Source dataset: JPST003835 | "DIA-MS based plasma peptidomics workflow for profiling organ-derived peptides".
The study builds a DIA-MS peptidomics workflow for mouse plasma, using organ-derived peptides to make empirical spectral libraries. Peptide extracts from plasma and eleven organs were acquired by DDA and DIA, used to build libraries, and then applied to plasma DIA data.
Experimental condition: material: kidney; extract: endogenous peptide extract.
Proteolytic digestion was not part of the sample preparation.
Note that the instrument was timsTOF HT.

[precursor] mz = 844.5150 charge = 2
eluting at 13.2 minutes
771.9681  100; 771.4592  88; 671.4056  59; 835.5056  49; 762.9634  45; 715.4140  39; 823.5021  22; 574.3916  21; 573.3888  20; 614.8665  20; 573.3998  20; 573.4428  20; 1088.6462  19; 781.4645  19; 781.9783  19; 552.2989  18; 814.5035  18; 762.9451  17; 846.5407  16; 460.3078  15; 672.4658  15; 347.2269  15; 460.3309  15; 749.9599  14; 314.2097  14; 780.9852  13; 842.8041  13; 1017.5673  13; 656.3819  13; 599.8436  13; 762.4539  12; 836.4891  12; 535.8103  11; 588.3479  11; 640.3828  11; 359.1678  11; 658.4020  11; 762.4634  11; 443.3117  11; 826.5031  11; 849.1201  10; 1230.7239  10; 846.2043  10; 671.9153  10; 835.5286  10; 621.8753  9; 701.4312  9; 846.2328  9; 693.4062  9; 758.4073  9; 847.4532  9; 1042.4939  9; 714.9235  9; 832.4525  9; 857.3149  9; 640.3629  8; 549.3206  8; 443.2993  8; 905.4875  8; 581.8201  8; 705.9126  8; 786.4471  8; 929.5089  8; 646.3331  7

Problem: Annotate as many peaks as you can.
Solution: 347.2269 (y3 +SLK); 460.3078 (y4 +L); 573.3998 (y5 +L); 672.4658 (y6 +V); 359.1678 (b3 +VMQ); 614.8665 (b11++); 671.4056 (b12++ +L); 714.9235 (b13++ +S); 771.4592 (b14++ +L); 549.3206 (b10-H2O++); 705.9126 (b13-H2O++); 762.4539 (b14-H2O++); 762.9451 (b14-NH3++); 835.5056 (precursor-H2O++); 314.2097 (internal-LLS)

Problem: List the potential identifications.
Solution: VMQRKSTGKVLLSLK
Certainty: high, 99%
Competing matches: n/a

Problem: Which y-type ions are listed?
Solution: y3, y4, y5 and y6.